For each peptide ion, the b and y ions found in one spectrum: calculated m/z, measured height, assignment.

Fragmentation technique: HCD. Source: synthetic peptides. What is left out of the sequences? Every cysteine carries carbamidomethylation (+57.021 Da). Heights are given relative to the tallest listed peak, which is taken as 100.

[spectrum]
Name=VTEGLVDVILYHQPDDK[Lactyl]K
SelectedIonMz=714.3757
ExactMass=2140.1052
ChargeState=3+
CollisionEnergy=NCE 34
147.11   18 y_1
201.12   48 b_2
330.17   2 b_3
347.23   65 y_2
387.19   8 b_4
462.26   16 y_3
470.23   11 y_7(2+)
500.27   7 b_5
551.76   6 y_8(2+)
577.28   4 y_4
608.30   13 y_9(2+)
664.85   17 y_10(2+)
674.34   100 y_5
714.38   24 y_11(2+)
771.89   28 y_12(2+)
802.39   18 y_6
821.43   31 y_13(2+)
877.97   6 y_14(2+)
906.48   23 y_15(2+)
939.45   54 y_7
971.00   14 y_16(2+)
1021.53   7 y_17(2+)
1102.52   61 y_8
1215.60   57 y_9
1328.68   41 y_10
1427.75   8 y_11
1542.78   16 y_12
1641.85   7 y_13

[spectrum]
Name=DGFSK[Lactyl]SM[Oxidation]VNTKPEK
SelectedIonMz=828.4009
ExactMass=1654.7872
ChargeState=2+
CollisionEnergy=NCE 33
147.11   13 y_1
173.06   6 b_2
276.16   8 y_2
320.12   23 b_3
373.21   100 y_3
407.16   6 b_4
501.30   13 y_4
602.35   10 y_5
607.27   4 b_5
625.33   4 y_10(2+)
642.30   2 b_11(2+)
668.84   10 y_11(2+)
694.30   2 b_6
716.39   18 y_6
742.38   3 y_12(2+)
770.89   4 y_13(2+)
815.46   13 y_7
841.34   3 b_7
940.41   5 b_8
962.50   7 y_8
1049.53   34 y_9
1155.50   2 b_10
1249.65   9 y_10
1336.68   9 y_11

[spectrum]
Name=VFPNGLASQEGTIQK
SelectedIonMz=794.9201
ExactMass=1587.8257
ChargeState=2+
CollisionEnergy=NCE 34
147.11   22 y_1
247.14   17 b_2
275.17   29 y_2
388.26   20 y_3
489.30   7 y_4
546.32   34 y_5
671.85   47 y_13(2+)
675.37   28 y_6
745.39   6 y_14(2+)
786.41   14 b_8
803.43   16 y_7
890.46   81 y_8
961.49   100 y_9
1074.58   19 y_10
1131.60   58 y_11
1245.64   38 y_12
1342.70   42 y_13

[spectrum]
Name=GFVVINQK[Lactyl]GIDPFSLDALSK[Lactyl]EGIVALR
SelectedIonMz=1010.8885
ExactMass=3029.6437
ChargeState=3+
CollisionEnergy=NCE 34
175.12   34 y_1
205.10   20 b_2
288.20   18 y_2
304.17   55 b_3
359.24   40 y_3
403.23   32 b_4
458.31   41 y_4
516.32   8 b_5
571.39   9 y_5
628.41   61 y_6
630.36   3 b_6
744.40   5 b_13(2+)
757.46   54 y_7
844.46   12 b_15(2+)
957.57   40 y_8
1015.56   4 b_9
1044.60   100 y_9
1128.64   7 b_10
1157.69   39 y_10
1228.73   21 y_11
1243.67   11 b_11
1343.75   27 y_12
1456.84   6 y_13
1543.87   6 y_14
1787.99   6 y_16

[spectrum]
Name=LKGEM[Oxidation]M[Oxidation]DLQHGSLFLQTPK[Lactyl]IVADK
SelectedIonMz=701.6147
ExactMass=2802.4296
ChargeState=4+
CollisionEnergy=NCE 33
147.11   23 y_1
242.19   8 b_2
262.14   10 y_2
315.19   4 y_8(3+)
333.18   15 y_3
421.75   48 y_7(2+)
428.25   4 b_4
432.25   16 y_4
472.28   7 y_8(2+)
545.33   18 y_5
578.28   14 b_15(3+)
608.28   3 b_10(2+)
636.79   3 b_11(2+)
680.31   23 b_12(2+)
722.32   2 b_6
736.85   42 b_13(2+)
745.45   12 y_6
810.38   64 b_14(2+)
837.35   4 b_7
842.50   100 y_7
866.92   24 b_15(2+)
930.95   12 b_16(2+)
943.55   26 y_8
1071.60   5 y_9
1078.49   5 b_9
1215.55   3 b_10

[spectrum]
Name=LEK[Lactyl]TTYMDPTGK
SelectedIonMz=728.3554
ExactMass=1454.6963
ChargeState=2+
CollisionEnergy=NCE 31
147.11   5 y_1
204.13   16 y_2
243.13   25 b_2
305.18   4 y_3
402.23   100 y_4
406.19   1 y_7(2+)
443.25   29 b_3
517.26   22 y_5
544.30   2 b_4
607.29   5 y_10(2+)
626.79   1 b_10(2+)
645.35   1 b_5
648.30   17 y_6
655.30   1 b_11(2+)
671.81   2 y_11(2+)
811.37   22 y_7
912.41   30 y_8
1013.46   51 y_9
1054.48   1 b_8
1151.53   1 b_9
1213.58   22 y_10
1342.62   2 y_11

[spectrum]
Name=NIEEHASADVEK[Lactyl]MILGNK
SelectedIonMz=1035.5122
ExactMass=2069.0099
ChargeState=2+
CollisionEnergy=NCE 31
147.11   87 y_1
228.13   35 b_2
261.16   41 y_2
318.18   25 y_3
357.18   38 b_3
431.26   100 y_4
486.22   8 b_4
533.74   17 b_10(2+)
544.35   23 y_5
623.28   36 b_5
675.39   19 y_6
694.32   30 b_6
698.32   26 b_12(2+)
781.35   7 b_7
792.91   7 y_14(2+)
857.43   9 y_15(2+)
875.50   13 y_7
876.93   17 b_15(2+)
921.95   14 y_16(2+)
967.41   22 b_9
1004.54   50 y_8
1066.48   12 b_10
1103.61   10 y_9
1218.64   7 y_10
1289.68   3 y_11
1376.71   55 y_12
1395.64   25 b_12
1447.75   28 y_13
1584.81   8 y_14
1752.85   10 b_15
1842.89   14 y_16

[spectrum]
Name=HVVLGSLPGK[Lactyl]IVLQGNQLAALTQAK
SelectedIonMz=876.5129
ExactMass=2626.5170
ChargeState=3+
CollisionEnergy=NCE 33
147.11   32 y_1
218.15   14 y_2
237.13   29 b_2
336.20   25 b_3
346.21   18 y_3
447.26   69 y_4
449.29   20 b_4
506.31   11 b_5
530.81   43 b_10(2+)
560.34   32 y_5
587.35   20 b_11(2+)
593.34   25 b_6
631.38   38 y_6
636.89   4 b_12(2+)
702.41   59 y_7
706.42   100 b_7
803.48   5 b_8
815.50   26 y_8
860.50   10 b_9
943.56   10 y_9
1057.60   14 y_10
1060.61   79 b_10
1061.62   46 y_20(2+)
1114.62   81 y_11
1173.70   42 b_11
1242.68   30 y_12
1272.77   22 b_12
1355.76   32 y_13
1385.85   10 b_13
1454.83   18 y_14
1567.92   5 y_15

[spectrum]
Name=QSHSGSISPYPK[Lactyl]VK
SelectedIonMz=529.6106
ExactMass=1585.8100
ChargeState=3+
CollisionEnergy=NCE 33
147.11   5 y_1
216.10   1 b_2
246.18   3 y_2
272.18   6 y_4(2+)
292.62   1 b_6(2+)
349.17   1 b_7(2+)
353.16   2 b_3
353.71   1 y_5(2+)
392.68   2 b_8(2+)
402.24   15 y_6(2+)
440.19   2 b_4
441.21   1 b_9(2+)
445.75   3 y_7(2+)
446.30   6 y_3
497.21   2 b_5
543.35   100 y_4
584.24   16 b_6
697.33   10 b_7
706.41   16 y_5
784.36   9 b_8
803.47   39 y_6
890.50   7 y_7
1044.47   1 b_10

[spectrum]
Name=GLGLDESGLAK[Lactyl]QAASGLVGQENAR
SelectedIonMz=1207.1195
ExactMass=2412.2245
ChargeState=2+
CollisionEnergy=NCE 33
171.11   11 b_2
175.12   20 y_1
228.13   15 b_3
246.16   8 y_2
341.22   4 b_4
360.20   23 y_3
456.25   7 b_5
489.24   14 y_4
585.29   3 b_6
617.30   10 y_5
672.32   6 b_7
674.32   94 y_6
729.34   5 b_8
773.39   40 y_7
842.43   6 b_9
886.47   11 y_8
913.46   6 b_10
943.50   43 y_9
1030.53   79 y_10
1084.55   3 b_22(2+)
1101.56   71 y_11
1113.58   4 b_11
1172.60   100 y_12
1241.64   3 b_12
1300.66   89 y_13
1312.67   2 b_13
1500.78   84 y_14
1571.81   72 y_15
1684.90   16 y_16
1741.92   30 y_17
1828.95   17 y_18
1957.99   6 y_19

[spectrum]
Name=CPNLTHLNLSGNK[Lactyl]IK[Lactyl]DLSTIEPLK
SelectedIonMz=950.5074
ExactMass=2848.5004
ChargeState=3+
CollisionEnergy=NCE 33
147.11   21 y_1
260.20   10 y_2
357.25   76 y_3
486.29   24 y_4
599.38   10 y_5
608.35   6 y_10(2+)
664.89   6 y_11(2+)
700.42   16 y_6
787.46   36 y_7
900.54   30 y_8
1015.57   66 y_9
1207.59   12 b_11
1215.68   100 y_10
1328.77   37 y_11
1699.95   4 y_14